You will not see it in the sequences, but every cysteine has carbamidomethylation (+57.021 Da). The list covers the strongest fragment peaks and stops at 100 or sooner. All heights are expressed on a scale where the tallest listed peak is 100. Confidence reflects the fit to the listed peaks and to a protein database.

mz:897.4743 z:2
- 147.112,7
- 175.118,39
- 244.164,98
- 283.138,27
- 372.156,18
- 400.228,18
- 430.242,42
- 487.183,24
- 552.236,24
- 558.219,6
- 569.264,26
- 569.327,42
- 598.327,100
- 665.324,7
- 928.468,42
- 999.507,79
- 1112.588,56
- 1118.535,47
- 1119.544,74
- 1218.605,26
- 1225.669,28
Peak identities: 147.112 is y1 +K | 244.164 is y2 +P | 569.327 is y5 +PDI | 928.468 is y9 | 999.507 is y10 +A | 1112.588 is y11 +I | 1225.669 is y12 +L | 283.138 is b3 +PAN | 569.264 is b6 +TNA | 552.236 is b6-NH3 | 665.324 is b7-NH3
Ranking:
1. PANTNALIASSNAPDIPK | good, 90%
Monoisotopic mass: 1792.9319 Da; Precursor mass error: +1.2 ppm; Bond coverage: 8 of 17

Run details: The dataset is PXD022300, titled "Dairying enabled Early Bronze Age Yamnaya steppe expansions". Ancient dental calculus from individuals of the western Eurasian steppe, from the Eneolithic to the Late Bronze Age, was analysed by shotgun palaeoproteomics. The aim was to detect dietary milk proteins and their animal source, and to test whether dairying began at the start of the Early Bronze Age. Each run is one individual's calculus extract. Experimental condition: organism: Homo sapiens; material: dental calculus (ancient). Digest: trypsin. Analysis was carried out on Q Exactive HF.